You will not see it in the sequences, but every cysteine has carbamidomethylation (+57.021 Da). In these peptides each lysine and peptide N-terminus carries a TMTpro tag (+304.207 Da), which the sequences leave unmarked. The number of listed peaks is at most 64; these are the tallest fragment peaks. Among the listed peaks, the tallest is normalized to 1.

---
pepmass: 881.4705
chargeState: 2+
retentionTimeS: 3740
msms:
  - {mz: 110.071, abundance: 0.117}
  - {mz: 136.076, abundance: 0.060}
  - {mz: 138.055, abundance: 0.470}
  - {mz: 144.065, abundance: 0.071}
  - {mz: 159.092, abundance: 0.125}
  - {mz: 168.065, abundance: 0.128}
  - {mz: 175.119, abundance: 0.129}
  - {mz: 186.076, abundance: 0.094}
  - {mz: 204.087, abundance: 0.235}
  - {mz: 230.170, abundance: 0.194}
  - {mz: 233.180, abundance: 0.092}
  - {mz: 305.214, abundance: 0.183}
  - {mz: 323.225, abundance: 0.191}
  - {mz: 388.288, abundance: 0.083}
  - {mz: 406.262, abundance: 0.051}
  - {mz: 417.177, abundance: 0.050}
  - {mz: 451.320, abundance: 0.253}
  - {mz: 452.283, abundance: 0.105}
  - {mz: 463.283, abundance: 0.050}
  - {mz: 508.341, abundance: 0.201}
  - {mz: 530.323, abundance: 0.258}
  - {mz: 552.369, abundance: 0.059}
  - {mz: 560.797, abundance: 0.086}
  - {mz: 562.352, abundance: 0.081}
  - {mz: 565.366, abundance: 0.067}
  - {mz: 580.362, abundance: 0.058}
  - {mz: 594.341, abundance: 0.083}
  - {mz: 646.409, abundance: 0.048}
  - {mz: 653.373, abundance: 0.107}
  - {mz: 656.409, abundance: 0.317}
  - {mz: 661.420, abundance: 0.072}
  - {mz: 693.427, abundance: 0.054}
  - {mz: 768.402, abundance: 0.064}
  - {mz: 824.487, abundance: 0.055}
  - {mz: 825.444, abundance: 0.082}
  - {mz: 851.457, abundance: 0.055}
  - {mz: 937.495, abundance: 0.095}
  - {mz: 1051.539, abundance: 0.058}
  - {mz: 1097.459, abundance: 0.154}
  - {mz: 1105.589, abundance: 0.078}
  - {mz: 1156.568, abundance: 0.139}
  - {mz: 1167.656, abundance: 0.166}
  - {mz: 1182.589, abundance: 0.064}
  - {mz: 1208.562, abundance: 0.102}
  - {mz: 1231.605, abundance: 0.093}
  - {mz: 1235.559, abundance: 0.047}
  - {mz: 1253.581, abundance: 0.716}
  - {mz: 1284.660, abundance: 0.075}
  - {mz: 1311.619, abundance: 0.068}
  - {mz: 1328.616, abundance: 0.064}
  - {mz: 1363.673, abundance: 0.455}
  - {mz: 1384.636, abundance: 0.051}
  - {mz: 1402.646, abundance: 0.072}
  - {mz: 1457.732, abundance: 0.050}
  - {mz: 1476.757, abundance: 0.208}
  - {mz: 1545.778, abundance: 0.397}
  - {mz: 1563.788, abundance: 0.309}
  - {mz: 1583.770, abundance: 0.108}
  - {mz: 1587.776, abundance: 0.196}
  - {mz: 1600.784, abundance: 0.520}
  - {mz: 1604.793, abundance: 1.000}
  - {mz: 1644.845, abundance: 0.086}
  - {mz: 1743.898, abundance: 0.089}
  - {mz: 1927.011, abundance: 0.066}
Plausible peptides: {"FLQEDNMEK": "90%"}
Precursor mass error: +0.0 ppm | Intensity explained: 11% | Bond coverage: 7 of 8 | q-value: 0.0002 | Source protein: Cytochrome P450 4X1 (Cyp4x1, Q8K4D6) | Residues: 60-68 | Order not shown by the fragments: E4-D5
Identified fragments: tag ion (305.214) | y1 (451.320) | b1 (452.283) | y2-H2O (562.352) | b2 (565.366) | y2 (580.362) | b3 (693.427) | y4 (825.444) | b5 (937.495) | b6 (1051.539) | b8 (1311.619)

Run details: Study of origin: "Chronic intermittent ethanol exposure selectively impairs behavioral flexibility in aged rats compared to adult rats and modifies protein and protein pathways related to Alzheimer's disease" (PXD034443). Organism: Rattus norvegicus. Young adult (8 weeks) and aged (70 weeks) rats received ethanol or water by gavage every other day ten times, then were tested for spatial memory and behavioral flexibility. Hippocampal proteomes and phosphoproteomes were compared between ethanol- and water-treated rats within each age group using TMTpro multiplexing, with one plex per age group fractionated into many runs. Recorded for this sample: material: hippocampus; time: young adult (8 weeks old at start); tmt mix: ethanol gavage and water gavage rats; fraction: 24. Enzymatic digestion was performed using trypsin. Analysis was carried out on Q Exactive HF.